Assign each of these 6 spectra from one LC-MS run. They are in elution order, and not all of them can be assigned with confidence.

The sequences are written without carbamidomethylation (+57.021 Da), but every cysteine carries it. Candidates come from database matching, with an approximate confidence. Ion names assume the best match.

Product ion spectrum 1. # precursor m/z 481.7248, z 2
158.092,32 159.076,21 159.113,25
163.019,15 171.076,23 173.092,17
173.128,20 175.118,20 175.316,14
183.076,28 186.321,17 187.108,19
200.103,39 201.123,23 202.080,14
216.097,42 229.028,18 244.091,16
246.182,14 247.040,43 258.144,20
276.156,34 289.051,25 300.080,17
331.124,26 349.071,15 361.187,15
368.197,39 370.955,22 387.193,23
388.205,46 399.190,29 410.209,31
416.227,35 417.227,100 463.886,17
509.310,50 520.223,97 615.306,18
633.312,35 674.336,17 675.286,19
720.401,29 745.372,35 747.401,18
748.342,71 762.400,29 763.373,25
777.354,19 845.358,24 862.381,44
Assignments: none
Peptide matches: none found

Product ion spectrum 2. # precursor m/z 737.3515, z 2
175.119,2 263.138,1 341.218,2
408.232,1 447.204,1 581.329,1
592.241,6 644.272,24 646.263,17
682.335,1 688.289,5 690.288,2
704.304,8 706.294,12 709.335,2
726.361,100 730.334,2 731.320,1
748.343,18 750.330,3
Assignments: none
Peptide matches: not identified

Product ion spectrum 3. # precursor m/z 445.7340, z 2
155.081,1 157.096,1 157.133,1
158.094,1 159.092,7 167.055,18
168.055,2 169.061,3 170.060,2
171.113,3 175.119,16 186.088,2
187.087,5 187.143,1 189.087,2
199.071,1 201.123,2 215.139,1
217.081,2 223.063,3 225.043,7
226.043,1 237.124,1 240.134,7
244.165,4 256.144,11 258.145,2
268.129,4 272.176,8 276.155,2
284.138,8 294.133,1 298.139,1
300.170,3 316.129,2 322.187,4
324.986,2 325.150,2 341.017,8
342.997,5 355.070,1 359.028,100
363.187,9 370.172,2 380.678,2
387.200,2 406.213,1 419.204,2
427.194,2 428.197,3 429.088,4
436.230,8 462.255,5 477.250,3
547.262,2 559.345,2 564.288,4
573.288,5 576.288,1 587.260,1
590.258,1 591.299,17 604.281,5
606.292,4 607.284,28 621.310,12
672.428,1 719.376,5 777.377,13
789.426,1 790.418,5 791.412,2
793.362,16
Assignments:
| m/z | ion |
|---|---|
| 276.16 | y2 |
| 363.19 | y3 |
| 462.26 | y4 |
| 591.30 | y5 |
| 777.38 | y6 |
| 300.17 | b2 |
| 258.15 | y2-18 |
| 573.29 | y5-18 |
| 380.68 | y6-17(2+) |
| 272.18 | a2 |
| 159.09 | immonium W |
Peptide matches: {"LWEVSEK": "strong"}
Calculated mass: 889.4545 Da
Matched intensity: 17%

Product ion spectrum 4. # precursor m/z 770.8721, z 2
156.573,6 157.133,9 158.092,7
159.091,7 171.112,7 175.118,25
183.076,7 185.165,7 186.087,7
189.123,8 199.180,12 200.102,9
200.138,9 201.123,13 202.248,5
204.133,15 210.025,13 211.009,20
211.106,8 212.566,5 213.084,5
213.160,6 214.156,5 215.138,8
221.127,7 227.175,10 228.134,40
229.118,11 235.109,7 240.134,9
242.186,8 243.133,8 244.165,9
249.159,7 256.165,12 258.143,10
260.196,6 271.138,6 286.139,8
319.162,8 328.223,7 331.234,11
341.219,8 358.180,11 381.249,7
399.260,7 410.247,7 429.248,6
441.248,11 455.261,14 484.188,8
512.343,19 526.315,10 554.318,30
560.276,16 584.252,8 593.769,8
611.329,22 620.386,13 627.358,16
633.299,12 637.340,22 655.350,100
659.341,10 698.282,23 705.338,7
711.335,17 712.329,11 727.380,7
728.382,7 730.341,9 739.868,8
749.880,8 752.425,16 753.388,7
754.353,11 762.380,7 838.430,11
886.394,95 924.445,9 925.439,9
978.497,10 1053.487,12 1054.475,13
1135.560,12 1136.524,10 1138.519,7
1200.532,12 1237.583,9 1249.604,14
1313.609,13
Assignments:
| m/z | ion |
|---|---|
| 204.13 | y2 |
| 319.16 | y3 |
| 711.34 | y7 |
| 924.45 | y9 |
| 1053.49 | y10 |
| 1200.53 | y11 |
| 1313.61 | y12 |
| 228.13 | b2 |
| 341.22 | b3 |
| 1136.52 | y11-64 |
| 1249.60 | y12-64 |
| 712.33 | y13-18(2+) |
| 211.11 | b2-17 |
| 200.14 | a2 |
Peptide matches: {"VQLM(+15.99)ENVSSAFDGK": "strong"}
Calculated mass: 1539.7239 Da
Matched intensity: 16%

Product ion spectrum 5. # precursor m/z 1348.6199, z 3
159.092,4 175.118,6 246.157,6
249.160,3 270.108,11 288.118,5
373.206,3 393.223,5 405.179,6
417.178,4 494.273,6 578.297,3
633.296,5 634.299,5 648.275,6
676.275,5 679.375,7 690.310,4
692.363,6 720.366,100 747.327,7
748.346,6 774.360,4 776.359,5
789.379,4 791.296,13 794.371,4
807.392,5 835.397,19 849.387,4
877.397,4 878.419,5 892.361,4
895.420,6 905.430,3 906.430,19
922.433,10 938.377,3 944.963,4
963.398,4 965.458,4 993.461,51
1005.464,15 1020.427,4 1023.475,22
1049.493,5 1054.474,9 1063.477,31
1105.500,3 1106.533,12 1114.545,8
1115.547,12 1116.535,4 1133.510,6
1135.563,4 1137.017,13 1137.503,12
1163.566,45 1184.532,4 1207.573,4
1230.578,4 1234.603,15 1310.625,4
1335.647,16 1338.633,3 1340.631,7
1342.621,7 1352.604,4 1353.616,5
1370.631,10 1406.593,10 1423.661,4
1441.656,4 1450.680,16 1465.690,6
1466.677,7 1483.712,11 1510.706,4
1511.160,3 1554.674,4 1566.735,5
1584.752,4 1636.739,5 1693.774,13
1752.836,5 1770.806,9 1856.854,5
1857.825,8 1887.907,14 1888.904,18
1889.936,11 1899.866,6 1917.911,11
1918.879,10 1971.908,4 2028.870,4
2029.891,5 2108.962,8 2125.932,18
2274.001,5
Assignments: none
Peptide matches: no reliable match
A peptide near this m/z would explain some peaks: YLGPFSEQTPSYLTGEFPGDYGWDTAGLSADPETFAR, charge 3, m/z 1348.28; its peaks: y1 175.12, y2 246.16, y3 393.22, y4 494.27, b5 578.30, y6 720.37, b7 794.37, y7 835.40, y8 906.43, b8 922.43, y9 993.46, b9 1023.48, y11 1163.57, y12 1234.60, y13 1335.65, b12 1370.63, y14 1450.68, b13 1483.71, b14 1584.75, y16 1693.77, y17 1856.85

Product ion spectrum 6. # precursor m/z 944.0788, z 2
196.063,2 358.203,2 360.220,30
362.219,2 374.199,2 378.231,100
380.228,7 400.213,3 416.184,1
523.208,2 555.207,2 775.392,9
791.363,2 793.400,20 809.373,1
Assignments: none
Peptide matches: no confident match

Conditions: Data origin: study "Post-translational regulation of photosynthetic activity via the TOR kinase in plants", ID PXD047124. Material from Nicotiana benthamiana was analysed. Sample details: material: leaf; treatment: biotin labelling; time: 2 h; extract: streptavidin enrichment of biotinylated proteins. Protease for the digest: trypsin. Precursors were fragmented using HCD; instrument: Q Exactive.